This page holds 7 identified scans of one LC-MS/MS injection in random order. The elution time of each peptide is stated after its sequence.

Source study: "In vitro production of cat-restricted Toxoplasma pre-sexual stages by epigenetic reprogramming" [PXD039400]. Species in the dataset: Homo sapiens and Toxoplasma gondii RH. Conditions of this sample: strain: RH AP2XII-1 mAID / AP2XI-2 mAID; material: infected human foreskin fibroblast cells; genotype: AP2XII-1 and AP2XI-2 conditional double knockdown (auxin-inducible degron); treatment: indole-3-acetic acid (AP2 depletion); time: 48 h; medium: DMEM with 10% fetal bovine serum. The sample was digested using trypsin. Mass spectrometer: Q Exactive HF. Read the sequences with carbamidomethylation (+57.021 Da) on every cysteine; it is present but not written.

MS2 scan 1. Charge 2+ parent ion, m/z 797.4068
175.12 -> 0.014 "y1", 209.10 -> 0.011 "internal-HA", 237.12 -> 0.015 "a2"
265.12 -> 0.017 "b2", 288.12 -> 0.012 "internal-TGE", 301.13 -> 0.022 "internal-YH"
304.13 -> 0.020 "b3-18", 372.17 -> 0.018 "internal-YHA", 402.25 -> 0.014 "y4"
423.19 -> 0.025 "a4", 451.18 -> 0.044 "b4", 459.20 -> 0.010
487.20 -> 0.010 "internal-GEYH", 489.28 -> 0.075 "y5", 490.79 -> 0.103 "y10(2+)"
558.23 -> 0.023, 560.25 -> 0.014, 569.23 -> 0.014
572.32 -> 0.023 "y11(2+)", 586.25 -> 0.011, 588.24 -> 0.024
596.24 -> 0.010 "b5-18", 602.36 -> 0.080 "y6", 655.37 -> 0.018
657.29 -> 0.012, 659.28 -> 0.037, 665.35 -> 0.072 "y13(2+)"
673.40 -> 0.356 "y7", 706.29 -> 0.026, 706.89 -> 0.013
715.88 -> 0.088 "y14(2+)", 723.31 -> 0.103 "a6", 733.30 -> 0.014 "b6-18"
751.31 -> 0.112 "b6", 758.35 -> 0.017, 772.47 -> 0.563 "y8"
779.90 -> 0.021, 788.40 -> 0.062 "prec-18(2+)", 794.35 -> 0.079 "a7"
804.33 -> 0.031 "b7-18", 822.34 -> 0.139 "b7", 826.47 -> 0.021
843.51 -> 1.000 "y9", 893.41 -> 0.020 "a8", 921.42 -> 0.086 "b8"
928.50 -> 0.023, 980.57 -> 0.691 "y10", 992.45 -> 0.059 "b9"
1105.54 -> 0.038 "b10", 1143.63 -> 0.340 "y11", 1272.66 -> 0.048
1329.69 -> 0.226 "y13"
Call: YTGEYHAVAISGAVR
Conf.: 0.99
Eluted at 58.7 min

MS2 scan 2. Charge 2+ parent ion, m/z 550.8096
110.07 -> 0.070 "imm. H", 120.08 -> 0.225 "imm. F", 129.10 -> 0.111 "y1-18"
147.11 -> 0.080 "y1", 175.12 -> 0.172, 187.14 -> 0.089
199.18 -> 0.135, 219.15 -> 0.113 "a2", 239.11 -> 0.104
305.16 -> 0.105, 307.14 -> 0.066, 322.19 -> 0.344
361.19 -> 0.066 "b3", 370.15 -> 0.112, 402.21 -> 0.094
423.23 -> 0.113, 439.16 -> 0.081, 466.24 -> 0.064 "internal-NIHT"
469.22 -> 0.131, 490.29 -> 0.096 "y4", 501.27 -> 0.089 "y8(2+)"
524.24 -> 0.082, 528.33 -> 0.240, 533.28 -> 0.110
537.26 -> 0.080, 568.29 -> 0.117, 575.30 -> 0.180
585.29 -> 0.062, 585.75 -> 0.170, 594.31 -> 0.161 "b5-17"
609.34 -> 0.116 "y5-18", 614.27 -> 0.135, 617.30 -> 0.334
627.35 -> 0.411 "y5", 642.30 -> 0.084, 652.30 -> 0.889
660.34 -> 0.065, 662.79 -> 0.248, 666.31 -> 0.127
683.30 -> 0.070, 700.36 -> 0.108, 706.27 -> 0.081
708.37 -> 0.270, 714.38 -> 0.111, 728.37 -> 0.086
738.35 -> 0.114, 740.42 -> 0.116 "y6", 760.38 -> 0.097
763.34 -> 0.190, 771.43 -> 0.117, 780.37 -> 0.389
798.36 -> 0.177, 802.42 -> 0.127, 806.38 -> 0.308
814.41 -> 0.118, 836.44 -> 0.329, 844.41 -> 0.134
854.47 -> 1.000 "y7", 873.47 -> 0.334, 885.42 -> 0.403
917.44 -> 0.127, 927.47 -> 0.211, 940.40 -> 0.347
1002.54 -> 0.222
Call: VFNIHTLEK
Conf.: 0.99
Eluted at 72.0 min

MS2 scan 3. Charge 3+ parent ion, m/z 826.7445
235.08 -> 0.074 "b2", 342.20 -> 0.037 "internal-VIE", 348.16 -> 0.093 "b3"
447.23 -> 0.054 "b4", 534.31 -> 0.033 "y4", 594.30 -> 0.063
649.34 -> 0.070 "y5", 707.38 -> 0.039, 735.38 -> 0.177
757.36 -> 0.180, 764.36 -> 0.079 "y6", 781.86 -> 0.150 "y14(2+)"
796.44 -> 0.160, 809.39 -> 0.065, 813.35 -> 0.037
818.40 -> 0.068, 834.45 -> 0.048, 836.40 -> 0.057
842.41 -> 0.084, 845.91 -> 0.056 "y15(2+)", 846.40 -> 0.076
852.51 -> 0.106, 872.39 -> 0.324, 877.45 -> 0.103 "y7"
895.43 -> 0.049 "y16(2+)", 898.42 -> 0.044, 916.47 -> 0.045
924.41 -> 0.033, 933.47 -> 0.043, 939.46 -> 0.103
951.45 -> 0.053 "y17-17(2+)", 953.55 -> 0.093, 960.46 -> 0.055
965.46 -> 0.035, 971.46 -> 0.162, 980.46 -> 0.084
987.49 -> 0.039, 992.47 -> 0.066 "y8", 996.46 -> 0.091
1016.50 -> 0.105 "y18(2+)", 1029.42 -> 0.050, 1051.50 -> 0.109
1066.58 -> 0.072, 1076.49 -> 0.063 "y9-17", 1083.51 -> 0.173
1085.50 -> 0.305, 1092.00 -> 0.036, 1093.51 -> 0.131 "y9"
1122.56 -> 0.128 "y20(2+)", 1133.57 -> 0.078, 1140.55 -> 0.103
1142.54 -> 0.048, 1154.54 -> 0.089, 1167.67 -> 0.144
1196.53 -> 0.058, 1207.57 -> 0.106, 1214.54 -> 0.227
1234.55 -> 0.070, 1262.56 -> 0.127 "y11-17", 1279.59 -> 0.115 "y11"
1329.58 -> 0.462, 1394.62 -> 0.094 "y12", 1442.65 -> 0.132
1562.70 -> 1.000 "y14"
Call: SM(ox)LVIEVKPADADTDLDDVCKK
Conf.: 0.99
Eluted at 107.7 min

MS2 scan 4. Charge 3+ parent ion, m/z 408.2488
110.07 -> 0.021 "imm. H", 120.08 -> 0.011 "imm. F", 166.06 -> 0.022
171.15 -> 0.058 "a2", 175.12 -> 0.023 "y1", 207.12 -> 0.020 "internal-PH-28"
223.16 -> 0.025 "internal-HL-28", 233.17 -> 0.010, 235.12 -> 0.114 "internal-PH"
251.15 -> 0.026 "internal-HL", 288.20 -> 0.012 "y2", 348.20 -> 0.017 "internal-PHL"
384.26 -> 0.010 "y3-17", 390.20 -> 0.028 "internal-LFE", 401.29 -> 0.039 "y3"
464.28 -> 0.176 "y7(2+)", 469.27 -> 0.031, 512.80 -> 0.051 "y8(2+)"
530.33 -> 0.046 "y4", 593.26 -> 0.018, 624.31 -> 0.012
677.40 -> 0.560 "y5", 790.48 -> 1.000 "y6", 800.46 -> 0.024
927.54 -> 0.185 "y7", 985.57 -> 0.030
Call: VVPHLFEILR
Conf.: 0.99
Eluted at 184.0 min

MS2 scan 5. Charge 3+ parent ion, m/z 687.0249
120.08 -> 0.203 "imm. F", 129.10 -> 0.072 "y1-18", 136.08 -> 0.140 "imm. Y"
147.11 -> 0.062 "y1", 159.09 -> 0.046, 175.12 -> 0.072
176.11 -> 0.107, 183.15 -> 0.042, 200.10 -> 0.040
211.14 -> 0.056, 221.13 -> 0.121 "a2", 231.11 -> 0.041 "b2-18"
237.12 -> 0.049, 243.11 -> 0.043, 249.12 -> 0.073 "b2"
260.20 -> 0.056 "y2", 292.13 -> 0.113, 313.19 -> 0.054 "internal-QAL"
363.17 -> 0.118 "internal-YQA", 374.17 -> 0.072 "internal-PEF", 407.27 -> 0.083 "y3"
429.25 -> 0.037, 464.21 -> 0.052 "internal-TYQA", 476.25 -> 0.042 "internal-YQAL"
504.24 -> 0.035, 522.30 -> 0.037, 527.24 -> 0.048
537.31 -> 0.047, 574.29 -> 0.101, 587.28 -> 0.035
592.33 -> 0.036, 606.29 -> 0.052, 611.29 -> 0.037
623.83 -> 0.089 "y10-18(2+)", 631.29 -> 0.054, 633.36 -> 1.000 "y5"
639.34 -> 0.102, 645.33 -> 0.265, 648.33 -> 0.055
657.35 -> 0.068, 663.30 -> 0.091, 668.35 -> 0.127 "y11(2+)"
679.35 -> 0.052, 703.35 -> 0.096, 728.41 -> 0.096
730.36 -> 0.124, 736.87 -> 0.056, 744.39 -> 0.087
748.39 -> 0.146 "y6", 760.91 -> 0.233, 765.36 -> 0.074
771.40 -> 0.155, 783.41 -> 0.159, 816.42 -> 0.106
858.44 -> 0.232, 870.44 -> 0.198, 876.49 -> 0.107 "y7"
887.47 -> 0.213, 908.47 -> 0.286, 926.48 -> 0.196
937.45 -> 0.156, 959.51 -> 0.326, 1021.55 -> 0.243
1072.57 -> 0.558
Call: FTYQALAQLM(ox)KDPEFLK
Conf.: 0.99
Eluted at 204.4 min

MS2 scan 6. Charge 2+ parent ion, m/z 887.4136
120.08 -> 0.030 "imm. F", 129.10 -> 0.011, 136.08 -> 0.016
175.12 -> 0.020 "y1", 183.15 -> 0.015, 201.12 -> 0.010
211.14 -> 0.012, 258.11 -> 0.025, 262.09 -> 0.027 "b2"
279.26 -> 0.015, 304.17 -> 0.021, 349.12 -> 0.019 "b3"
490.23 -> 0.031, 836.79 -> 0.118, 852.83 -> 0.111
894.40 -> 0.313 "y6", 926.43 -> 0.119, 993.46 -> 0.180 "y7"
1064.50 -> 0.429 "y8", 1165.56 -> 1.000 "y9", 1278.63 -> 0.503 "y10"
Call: TCSFITAVWCEMLR
Conf.: 0.99
Eluted at 339.1 min

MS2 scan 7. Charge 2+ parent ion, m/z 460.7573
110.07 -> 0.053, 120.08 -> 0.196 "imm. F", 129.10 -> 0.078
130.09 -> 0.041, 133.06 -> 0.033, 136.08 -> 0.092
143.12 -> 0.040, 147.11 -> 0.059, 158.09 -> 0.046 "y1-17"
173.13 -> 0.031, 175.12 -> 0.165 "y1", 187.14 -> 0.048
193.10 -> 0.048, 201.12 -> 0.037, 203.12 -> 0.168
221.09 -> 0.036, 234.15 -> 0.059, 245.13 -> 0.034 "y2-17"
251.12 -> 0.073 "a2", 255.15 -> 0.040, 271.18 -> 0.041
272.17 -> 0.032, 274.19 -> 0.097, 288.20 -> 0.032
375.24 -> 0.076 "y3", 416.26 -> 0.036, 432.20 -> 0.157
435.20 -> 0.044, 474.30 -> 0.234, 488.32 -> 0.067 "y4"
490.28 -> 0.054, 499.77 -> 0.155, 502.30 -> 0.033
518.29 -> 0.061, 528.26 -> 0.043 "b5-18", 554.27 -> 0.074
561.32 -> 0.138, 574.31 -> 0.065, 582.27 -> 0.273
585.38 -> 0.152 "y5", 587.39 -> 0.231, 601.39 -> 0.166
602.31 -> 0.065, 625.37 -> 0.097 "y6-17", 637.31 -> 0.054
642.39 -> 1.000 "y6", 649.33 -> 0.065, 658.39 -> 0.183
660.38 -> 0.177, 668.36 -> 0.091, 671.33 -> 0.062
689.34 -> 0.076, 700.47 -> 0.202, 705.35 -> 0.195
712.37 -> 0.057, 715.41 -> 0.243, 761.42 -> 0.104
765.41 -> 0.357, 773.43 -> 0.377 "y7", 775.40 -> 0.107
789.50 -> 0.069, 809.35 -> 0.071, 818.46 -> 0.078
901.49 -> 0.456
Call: FMGPLLSR
Conf.: 0.99
Eluted at 98.5 min